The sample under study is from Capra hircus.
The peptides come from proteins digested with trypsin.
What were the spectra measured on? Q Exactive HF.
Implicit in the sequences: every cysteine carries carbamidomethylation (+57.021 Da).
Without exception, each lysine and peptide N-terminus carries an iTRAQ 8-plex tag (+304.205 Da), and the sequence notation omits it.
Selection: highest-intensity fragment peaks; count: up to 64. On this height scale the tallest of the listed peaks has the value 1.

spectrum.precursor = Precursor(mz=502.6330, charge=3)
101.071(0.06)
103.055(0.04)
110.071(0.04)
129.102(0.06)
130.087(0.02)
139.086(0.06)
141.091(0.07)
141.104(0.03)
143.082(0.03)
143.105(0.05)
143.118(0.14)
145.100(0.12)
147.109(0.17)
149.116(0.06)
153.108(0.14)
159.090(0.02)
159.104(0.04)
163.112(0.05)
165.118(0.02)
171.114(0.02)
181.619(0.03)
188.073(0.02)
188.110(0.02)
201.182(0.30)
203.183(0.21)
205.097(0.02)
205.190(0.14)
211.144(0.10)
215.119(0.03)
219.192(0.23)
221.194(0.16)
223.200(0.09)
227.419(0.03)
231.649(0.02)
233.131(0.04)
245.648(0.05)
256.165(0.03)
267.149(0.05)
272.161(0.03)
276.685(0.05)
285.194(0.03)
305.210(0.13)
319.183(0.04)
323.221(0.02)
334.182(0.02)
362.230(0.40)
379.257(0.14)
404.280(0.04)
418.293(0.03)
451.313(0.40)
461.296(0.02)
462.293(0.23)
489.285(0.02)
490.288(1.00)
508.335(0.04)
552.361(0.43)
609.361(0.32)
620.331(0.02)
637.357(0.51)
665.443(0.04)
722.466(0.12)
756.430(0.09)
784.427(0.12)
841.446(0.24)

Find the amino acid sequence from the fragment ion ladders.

For the precursor at m/z 502.6330 in charge state 3+, the neutral mass is 1504.877 Da.

Reading the y ions from the C-terminus, with water plus a proton (19.018) as the start:
y1 451.313: +432.295 = K(+304.21)
y2 552.361: +101.048 = T
y3 665.443: +113.082 = L/I
y4 722.466: +57.023 = G
From the last y ion to the intact peptide (MH+): 783.42 = an unresolved gap

Take a proton (1.007) as the start and read the b series from the N-terminus:
b1 362.230: +361.223 = G with the terminal +304.21
b2 490.288: +128.058 = Q
b3 637.357: +147.069 = F
b4 784.427: +147.070 = F
b5 841.446: +57.019 = G
Mass difference, last b ion to MH+ minus H2O: 646.43 = an unresolved gap

The matching peptide is GQFFGITK; 1504.886 Da is its calculated mass. These steps cannot tell L from I.

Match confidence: near certain, 99%
Peak identities: immonium Q (101.071); internal-FG (205.097); internal-GIT (272.161); y2++ (276.685); tag ion (305.210); b1 (362.230); y1 (451.313); a2 (462.293); b2 (490.288); y2 (552.361); a3 (609.361); b3-NH3 (620.331); b3 (637.357); y3 (665.443); y4 (722.466); a4 (756.430); b4 (784.427); b5 (841.446)